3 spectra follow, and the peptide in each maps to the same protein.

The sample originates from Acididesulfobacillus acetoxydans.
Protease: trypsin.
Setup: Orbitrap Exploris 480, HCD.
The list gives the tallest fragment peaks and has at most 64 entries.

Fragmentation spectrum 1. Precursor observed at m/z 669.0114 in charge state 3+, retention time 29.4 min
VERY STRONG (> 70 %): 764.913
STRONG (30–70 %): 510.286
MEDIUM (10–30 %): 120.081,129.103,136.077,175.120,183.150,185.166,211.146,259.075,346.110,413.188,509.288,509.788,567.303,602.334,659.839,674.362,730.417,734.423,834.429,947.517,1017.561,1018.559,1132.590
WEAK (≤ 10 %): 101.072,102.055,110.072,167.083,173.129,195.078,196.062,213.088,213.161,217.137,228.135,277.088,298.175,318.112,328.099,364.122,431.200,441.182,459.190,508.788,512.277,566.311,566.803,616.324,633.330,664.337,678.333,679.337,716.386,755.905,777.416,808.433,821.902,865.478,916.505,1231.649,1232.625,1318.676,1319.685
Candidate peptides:
1) EM(ox)SIPLSVDTWKAEVAGR (firm)
Peak labels: {"y(1)": 175.12, "y(6)": 602.33, "y(7)": 730.42, "y(8)": 916.51, "y(9)": 1017.56, "y(9) 2+": 509.29, "y(10)": 1132.59, "y(10) 2+": 566.80, "y(11)": 1231.65, "y(11) 2+": 616.32, "y(12)": 1318.68, "y(12) 2+": 659.84, "y(13) 2+": 716.39, "y(14) 2+": 764.91, "b(2)": 277.09, "b(3)": 364.12, "y(14)-H2O 2+": 755.91, "b(2)-CH4SO": 213.09, "b(2)-H2O": 259.08, "b(3)-H2O": 346.11, "b(4)-H2O": 459.19, "a(1)": 102.06, "int. IP-CO": 183.15, "int. IP": 211.15, "int. VAG": 228.14, "int. SIP": 298.18, "int. PLSVD": 512.28, "y(9) 2+ 13C": 509.79, "y(9) 13C": 1018.56, "y(12) 13C": 1319.69}

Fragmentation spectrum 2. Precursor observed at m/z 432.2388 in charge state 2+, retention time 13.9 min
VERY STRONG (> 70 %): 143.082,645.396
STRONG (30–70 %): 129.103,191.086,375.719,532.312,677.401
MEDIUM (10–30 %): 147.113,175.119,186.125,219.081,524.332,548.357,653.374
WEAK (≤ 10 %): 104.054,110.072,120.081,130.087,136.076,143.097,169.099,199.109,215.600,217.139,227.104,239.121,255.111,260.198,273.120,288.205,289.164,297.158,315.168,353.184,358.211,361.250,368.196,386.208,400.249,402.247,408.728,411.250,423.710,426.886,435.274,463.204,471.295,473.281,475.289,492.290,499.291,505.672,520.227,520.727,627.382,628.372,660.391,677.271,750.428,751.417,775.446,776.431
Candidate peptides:
1) SMIGNTLK (firm)
Peak labels: {"y(1)": 147.11, "y(2)": 260.20, "y(3)": 361.25, "y(4)": 475.29, "y(5)": 532.31, "y(6)": 645.40, "y(7)": 776.43, "b(2)": 219.08, "y(1)-H2O": 129.10, "y(1)-NH3": 130.09, "y(6)-H2O": 627.38, "y(6)-NH3": 628.37, "a(2)": 191.09, "int. GNT-H2O": 255.11, "int. GNT": 273.12, "int. IGNT": 386.21, "imm M": 104.05}
Apparently also in the isolation window: GKELFLR, charge 2, m/z 431.76; its peaks: y(1) 175.12, b(2) 186.13, y(2) 288.21, b(3) 315.17, y(3) 435.27, y(4) 548.36, y(5) 677.40

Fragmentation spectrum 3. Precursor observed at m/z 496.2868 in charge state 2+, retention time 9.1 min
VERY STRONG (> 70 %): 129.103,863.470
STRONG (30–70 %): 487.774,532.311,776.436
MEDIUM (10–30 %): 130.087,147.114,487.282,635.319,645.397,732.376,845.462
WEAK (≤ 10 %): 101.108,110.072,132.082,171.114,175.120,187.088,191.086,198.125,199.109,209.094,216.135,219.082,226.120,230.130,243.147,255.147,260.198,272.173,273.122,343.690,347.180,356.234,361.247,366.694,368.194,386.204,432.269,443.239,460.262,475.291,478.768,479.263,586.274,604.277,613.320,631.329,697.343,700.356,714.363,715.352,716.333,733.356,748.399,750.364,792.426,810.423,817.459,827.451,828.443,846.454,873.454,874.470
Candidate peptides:
1) KSMIGNTLK (firm)
Peak labels: {"y(1)": 147.11, "y(2)": 260.20, "y(3)": 361.25, "y(4)": 475.29, "y(5)": 532.31, "y(6)": 645.40, "y(7)": 776.44, "y(8)": 863.47, "b(2)": 216.14, "b(3)": 347.18, "b(4)": 460.26, "b(6)": 631.33, "b(7)": 732.38, "b(7) 2+": 366.69, "b(8)": 845.46, "y(1)-H2O": 129.10, "y(1)-NH3": 130.09, "y(8)-NH3": 846.45, "b(2)-H2O": 198.13, "b(2)-NH3": 199.11, "b(4)-NH3": 443.24, "b(6)-H2O": 613.32, "b(7)-H2O": 714.36, "b(7)-NH3": 715.35, "b(8)-H2O": 827.45, "b(8)-NH3": 828.44, "a(1)": 101.11, "a(4)": 432.27, "parent-H2O 2+": 487.28, "parent-NH3 2+": 487.77, "int. IG": 171.11, "int. SM-CO": 191.09, "int. SM": 219.08, "int. GNT": 273.12, "int. IGNT": 386.20}

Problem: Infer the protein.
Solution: Dihydropteroate synthase (DEACI_0549, A0A8S0Y1S9).

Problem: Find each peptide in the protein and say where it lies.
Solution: EMSIPLSVDTWKAEVAGR (214-231), KSMIGNTLK (341-349), SMIGNTLK (342-349).

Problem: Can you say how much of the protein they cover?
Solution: Residues covered: 27; residues in the protein: 404; coverage: 7%.